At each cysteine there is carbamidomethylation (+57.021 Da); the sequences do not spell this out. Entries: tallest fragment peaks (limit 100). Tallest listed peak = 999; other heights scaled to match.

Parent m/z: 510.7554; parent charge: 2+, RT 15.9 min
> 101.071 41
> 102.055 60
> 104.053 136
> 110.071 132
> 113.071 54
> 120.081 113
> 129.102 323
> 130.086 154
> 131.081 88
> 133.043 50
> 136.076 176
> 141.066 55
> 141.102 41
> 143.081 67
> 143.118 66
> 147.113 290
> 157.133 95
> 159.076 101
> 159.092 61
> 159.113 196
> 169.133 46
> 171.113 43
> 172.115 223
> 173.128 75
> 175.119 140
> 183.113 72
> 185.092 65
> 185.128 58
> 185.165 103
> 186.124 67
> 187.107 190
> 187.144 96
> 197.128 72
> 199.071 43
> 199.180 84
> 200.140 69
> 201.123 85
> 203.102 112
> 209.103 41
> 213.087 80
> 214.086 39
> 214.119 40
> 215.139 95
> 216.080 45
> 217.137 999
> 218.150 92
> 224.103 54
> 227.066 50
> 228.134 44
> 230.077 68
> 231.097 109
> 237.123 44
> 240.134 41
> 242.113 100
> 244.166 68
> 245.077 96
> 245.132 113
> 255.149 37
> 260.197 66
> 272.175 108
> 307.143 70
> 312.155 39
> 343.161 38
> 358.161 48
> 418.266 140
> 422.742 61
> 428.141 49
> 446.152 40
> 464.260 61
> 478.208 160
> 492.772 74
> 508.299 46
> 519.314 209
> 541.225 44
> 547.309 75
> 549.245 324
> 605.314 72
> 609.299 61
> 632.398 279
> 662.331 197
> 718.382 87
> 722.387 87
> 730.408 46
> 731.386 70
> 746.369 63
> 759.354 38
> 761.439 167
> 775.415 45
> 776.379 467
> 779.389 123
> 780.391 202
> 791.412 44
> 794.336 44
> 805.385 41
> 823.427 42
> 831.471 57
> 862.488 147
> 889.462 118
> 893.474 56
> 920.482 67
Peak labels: 102.055 (Imm-E) | 104.053 (Imm-M) | 129.102 (y1-H2O) | 130.086 (y1-NH3) | 147.113 (y1) | 200.140 (y2-H2O) | 201.123 (y2-NH3) | 217.137 (a2) | 218.150 (y2) | 245.132 (b2) | 343.161 (int IND) | 418.266 (y4) | 446.152 (int NDES) | 547.309 (y5) | 662.331 (y6) | 759.354 (y7-NH3) | 776.379 (y7) | 889.462 (y8)
Assignment: MINDESIAK
Match confidence: almost certain
Bond coverage: 7 of 8; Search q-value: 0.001; Specificity: one end was not made by the enzyme; Order not fixed by the main ion series: S6-I7

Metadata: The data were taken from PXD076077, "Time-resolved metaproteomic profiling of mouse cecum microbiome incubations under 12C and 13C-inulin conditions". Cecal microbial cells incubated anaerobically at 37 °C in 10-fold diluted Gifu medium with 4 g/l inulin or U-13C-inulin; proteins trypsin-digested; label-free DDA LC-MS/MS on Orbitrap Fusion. The protein sample was treated with trypsin for digestion. Recorded with HCD fragmentation (instrument: Orbitrap Fusion).